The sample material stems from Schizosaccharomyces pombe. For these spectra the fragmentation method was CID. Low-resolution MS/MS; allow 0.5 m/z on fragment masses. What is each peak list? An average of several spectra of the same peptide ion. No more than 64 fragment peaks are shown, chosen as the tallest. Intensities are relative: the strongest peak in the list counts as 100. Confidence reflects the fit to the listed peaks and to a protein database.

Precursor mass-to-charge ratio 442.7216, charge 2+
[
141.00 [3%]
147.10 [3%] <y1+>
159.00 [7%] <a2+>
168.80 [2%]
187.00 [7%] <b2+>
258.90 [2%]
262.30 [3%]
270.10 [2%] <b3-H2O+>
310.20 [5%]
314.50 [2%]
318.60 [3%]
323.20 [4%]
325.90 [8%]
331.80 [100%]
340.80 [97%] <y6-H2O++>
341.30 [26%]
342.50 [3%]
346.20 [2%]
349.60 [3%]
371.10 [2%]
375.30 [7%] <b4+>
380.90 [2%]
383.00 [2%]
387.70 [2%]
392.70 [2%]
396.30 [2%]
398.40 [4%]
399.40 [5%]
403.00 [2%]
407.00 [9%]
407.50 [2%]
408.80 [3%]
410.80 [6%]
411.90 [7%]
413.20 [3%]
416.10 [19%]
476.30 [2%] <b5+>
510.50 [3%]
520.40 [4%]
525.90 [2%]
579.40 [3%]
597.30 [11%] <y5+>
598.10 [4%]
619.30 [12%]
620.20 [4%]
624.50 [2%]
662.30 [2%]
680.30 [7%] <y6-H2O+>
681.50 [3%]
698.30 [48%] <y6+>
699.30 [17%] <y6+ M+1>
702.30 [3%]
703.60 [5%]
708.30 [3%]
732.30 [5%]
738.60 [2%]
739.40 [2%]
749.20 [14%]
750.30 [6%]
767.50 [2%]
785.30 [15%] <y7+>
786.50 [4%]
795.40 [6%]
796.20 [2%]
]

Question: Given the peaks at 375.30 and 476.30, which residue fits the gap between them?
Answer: The spacing comes out at 101.00. That corresponds to threonine (T), residue mass 101.05.

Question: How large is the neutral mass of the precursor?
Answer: The m/z less the proton mass (1.00728), all multiplied by 2, is 883.429 Da.

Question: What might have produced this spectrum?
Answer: VSTSTFDK (0.99)

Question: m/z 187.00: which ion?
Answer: Peak at m/z 187.00, assigned b2+: the first 2 residues (VS), charge 1+.

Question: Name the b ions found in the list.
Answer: b2, b4 and b5.

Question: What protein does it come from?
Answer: PDZ domain-containing protein C23G3.12c (SPAC23G3.12c, Q9P7S1), residues 924 to 931.